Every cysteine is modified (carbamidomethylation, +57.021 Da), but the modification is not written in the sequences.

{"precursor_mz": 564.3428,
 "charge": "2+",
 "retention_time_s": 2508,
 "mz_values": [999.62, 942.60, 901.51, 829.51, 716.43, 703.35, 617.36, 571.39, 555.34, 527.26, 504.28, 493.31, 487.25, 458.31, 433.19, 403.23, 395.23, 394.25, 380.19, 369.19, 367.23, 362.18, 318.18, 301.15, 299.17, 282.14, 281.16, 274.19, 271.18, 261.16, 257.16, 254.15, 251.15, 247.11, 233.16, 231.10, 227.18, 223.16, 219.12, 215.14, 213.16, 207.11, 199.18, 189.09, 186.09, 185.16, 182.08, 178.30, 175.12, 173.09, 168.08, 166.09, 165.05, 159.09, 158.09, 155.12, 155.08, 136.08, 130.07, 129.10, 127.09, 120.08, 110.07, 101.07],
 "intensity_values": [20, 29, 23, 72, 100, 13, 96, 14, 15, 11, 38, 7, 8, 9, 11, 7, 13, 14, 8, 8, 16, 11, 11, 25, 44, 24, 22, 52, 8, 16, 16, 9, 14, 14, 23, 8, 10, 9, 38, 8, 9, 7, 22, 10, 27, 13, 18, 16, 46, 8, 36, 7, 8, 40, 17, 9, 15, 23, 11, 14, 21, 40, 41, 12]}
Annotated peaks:
y1 +R 175.12
y2 +V 274.19
y3 +E 403.23
y4 +T 504.28
y5 +I 617.36
y6 +V 716.43
y7 +L 829.51
y8 +L 942.60
y9 +G 999.62
b2 +QG 186.09
b3 +L 299.17
y2-NH3 257.16
y4-NH3 487.25
b2-H2O 168.08
b3-H2O 281.16
b3-NH3 282.14
b4-H2O 394.25
b4-NH3 395.23
b5-H2O 493.31
a1 101.07
a2 158.09
a3 271.18
p-H2O(2+) 555.34
internal-LV-CO 185.16
internal-LL-CO 199.18
internal-LV 213.16
internal-IT 215.14
internal-LL 227.18
internal-TE 231.10
Peptide call: QGLLVITEVR
Confidence in the match: secure
Calculated mass: 1126.6710 Da | Error: +0.0 ppm | Share of listed intensity explained: 58% | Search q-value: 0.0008 | Protein: Basement membrane-specific heparan sulfate proteoglycan core protein (O3P69_003490, A0AAW0UMJ9) | Position in protein: 1070-1079 | Species: Scylla paramamosain | Observed mass: 1126.671 Da | Residues the ladder does not order: none

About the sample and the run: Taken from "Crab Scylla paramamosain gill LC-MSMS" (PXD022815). The sample analysed here came from Scylla paramamosain. Gill proteins extracted with 8 M urea and sonication, cleaned up, separated by SDS-PAGE in five fractions, in-gel trypsin digestion, fractions pooled; C18 nanoLC with 194 min gradient on Orbitrap Fusion Lumos, DDA HCD; MaxQuant LFQ. Proteins were cut into peptides with trypsin. Setup: Orbitrap Fusion Lumos, HCD.